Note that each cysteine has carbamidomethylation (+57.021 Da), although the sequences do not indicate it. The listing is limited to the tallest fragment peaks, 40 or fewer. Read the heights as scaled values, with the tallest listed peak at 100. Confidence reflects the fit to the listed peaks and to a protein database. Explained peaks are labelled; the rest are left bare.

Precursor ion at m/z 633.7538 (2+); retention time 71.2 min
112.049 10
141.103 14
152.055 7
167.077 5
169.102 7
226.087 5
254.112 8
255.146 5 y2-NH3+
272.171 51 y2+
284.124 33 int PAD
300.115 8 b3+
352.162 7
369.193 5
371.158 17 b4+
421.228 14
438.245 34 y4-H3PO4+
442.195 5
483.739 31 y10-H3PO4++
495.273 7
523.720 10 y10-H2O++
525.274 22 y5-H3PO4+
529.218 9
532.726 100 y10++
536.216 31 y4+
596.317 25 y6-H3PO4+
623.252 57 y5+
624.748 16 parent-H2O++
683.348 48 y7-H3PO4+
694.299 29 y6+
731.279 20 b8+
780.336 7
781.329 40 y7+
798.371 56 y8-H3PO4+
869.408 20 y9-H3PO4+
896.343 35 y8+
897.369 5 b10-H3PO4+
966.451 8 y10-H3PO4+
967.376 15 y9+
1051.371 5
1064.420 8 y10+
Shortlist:
  DSPADSASPS(ph)PR: firm
Mods: phosphorylation on S10; Formula: C47H76N15O24P; Matched intensity: 86%; Bond coverage: 8 of 11; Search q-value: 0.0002; Neutral mass: 1265.493 Da; Order taken from the database: D1-S2, P9-S10, P11-R12

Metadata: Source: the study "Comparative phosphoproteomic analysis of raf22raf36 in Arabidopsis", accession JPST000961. The biological source of the sample is Arabidopsis thaliana. Enzyme: trypsin. These spectra were measured on TripleTOF 5600.